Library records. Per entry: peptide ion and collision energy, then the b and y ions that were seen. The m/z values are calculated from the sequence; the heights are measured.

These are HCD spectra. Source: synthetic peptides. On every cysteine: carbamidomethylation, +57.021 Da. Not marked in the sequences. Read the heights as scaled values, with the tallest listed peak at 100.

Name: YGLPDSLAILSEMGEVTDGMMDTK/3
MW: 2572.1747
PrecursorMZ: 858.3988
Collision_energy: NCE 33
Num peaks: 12
147.1128 100 y1
221.0921 31 b2
248.1605 65 y2
363.1874 28 y3
494.2279 34 y4
682.2899 88 y6
797.3168 30 y7
817.4091 52 b8
898.3645 94 y8
930.4931 28 b9
997.4329 31 y9
1183.4969 60 y11

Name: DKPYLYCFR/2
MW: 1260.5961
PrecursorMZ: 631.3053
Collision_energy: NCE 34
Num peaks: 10
175.1190 15 y1
244.1292 9 b2
322.1874 4 y2
482.2180 6 y3
509.7444 17 y7²⁺
573.7919 3 y8²⁺
645.2814 25 y4
758.3654 40 y5
921.4287 33 y6
1018.4815 100 y7

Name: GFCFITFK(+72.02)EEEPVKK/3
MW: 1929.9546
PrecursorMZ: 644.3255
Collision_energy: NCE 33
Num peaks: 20
147.1128 33 y1
205.0972 34 b2
236.1681 3 y4²⁺
275.2078 32 y2
365.1278 81 b3
374.2762 3 y3
471.3289 79 y4
529.7900 22 y8²⁺
600.3715 11 y5
603.3243 24 y9²⁺
653.8481 43 y10²⁺
710.3901 22 y11²⁺
726.3279 5 b6
729.4141 31 y6
783.9243 22 y12²⁺
858.4567 100 y7
1058.5729 75 y8
1205.6412 42 y9
1306.6890 85 y10
1419.7729 20 y11

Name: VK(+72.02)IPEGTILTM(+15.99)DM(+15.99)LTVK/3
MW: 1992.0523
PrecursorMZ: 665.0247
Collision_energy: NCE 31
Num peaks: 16
147.1128 100 y1
246.1812 35 y2
300.1918 18 b2
347.2289 52 y3
399.2238 15 b7²⁺
435.2090 7 y7²⁺
460.3130 14 y4
510.3286 2 b4
607.3484 14 y5
696.3926 1 b6
722.3753 10 y6
767.3806 16 b13²⁺
797.4404 9 b7
910.5244 4 b8
970.4584 3 y8
1023.6085 15 b9

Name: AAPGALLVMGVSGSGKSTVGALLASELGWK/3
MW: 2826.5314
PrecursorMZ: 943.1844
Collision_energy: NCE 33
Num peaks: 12
143.0815 20 b2
147.1128 46 y1
240.1343 62 b3
297.1557 21 b4
333.1921 18 y2
368.1928 8 b5
390.2136 12 y3
481.2769 100 b6
1067.5918 7 b12
1117.5961 13 y23²⁺
1124.6133 51 b13
1211.6453 7 b14

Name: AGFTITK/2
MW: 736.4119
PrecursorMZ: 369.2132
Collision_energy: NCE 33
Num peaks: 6
129.0659 3 b2
147.1128 100 y1
248.1605 61 y2
276.1343 39 b3
361.2445 29 y3
490.2660 3 b5

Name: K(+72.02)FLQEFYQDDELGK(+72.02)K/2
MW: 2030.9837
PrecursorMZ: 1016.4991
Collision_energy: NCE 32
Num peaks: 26
147.1128 43 y1
347.2289 14 y2
348.1918 100 b2
404.2504 30 y3
461.2758 73 b3
517.3344 15 y4
589.3344 13 b4
646.3770 13 y5
718.3770 15 b5
758.3356 2 b11²⁺
814.8776 4 b12²⁺
842.9069 6 y13²⁺
865.4454 2 b6
876.4309 32 y7
916.4411 4 y14²⁺
943.4464 12 b14²⁺
1004.4895 25 y8
1028.5088 2 b7
1167.5529 41 y9
1314.6212 22 y10
1443.6638 33 y11
1515.6638 1 b11
1571.7224 15 y12
1628.7479 1 b12
1684.8065 8 y13
1831.8749 4 y14

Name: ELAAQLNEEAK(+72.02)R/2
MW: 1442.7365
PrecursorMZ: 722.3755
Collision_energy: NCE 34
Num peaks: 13
175.1190 100 y1
243.1339 49 b2
314.1711 23 b3
375.2350 20 y2
385.2082 12 b4
446.2722 9 y3
575.3148 17 y4
704.3574 16 y5
818.4003 44 y6
931.4843 47 y7
1059.5430 11 y8
1130.5801 26 y9
1201.6172 12 y10

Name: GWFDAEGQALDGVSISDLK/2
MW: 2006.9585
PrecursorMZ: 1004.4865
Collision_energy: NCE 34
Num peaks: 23
147.1128 25 y1
244.1080 100 b2
260.1969 37 y2
375.2238 15 y3
391.1765 6 b3
462.2558 50 y4
506.2034 11 b4
575.3399 24 y5
577.2405 9 b5
662.3719 75 y6
706.2831 5 b6
761.4404 7 y7
763.3046 3 b7
818.4618 58 y8
933.4888 45 y9
962.4003 3 b9
1046.5729 44 y10
1117.6100 49 y11
1245.6685 9 y12
1302.6899 57 y13
1431.7325 18 y14
1502.7697 9 y15
1617.7966 7 y16

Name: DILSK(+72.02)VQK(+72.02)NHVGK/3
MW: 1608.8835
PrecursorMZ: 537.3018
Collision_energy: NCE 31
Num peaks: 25
147.1128 18 y1
204.1343 60 y2
229.1183 100 b2
277.6559 1 y5²⁺
303.2027 19 y3
342.2024 9 b3
364.7131 1 b6²⁺
377.7140 1 y6²⁺
429.2344 1 b4
440.2616 10 y4
441.7432 8 y7²⁺
491.2774 14 y8²⁺
554.3045 20 y5
591.3355 40 y9²⁺
634.8515 94 y10²⁺
654.3513 2 b10²⁺
691.3936 89 y11²⁺
728.4189 1 b6
732.3963 4 b12²⁺
754.4206 37 y6
856.4775 1 b7
882.4792 39 y7
981.5476 37 y8
1181.6637 5 y9
1268.6957 1 y10

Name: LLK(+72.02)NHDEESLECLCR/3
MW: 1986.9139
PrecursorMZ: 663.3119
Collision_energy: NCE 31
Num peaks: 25
175.1190 100 y1
227.1754 80 b2
369.1571 2 y5²⁺
397.2138 25 b6²⁺
427.2915 25 b3
461.7351 31 b7²⁺
469.2151 2 y7²⁺
526.2563 18 b8²⁺
541.3344 11 b4
569.7724 66 b9²⁺
598.2578 21 y9²⁺
608.2643 12 y4
626.3144 2 b10²⁺
678.3933 18 b5
781.3221 78 y12²⁺
793.4203 15 b6
907.4084 55 b14²⁺
922.4629 25 b7
937.4230 11 y7
1051.5055 47 b8
1138.5375 43 b9
1195.5082 1 y9
1251.6216 6 b10
1310.5352 15 y10
1561.6370 9 y12

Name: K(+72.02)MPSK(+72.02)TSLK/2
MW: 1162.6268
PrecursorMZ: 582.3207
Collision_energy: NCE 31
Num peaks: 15
147.1128 14 y1
260.1969 2 y2
332.1638 17 b2
347.2289 5 y3
416.7424 22 y7²⁺
429.2166 1 b3
448.2766 7 y4
482.2626 6 y8²⁺
509.2679 1 b8²⁺
516.2487 3 b4
648.3926 3 y5
735.4247 5 y6
832.4775 100 y7
904.4445 1 b7
963.5179 5 y8

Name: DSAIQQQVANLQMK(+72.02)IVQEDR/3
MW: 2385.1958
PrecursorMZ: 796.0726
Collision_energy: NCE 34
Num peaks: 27
175.1190 71 y1
203.0663 9 b2
274.1034 52 b3
290.1459 26 y2
387.1874 23 b4
419.1885 46 y3
480.2614 4 y7²⁺
515.2460 6 b5
545.7817 3 y8²⁺
547.2471 51 y4
643.3046 5 b6
646.3155 100 y5
759.3995 92 y6
771.3632 10 b7
870.4316 19 b8
941.4687 11 b9
959.5156 82 y7
1055.5116 7 b10
1090.5562 85 y8
1092.5757 22 y18²⁺
1106.5493 6 b19²⁺
1168.5957 9 b11
1218.6147 39 y9
1331.6987 8 y10
1445.7417 10 y11
1516.7788 9 y12
1743.9058 4 y14

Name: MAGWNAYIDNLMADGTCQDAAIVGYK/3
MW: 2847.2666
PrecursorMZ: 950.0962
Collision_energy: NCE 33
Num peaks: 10
147.1128 65 y1
310.1761 25 y2
367.1976 100 y3
466.2660 74 y4
579.3501 16 y5
650.3872 28 y6
721.4243 20 y7
836.4512 23 y8
1124.5405 23 y10
1397.6366 18 y13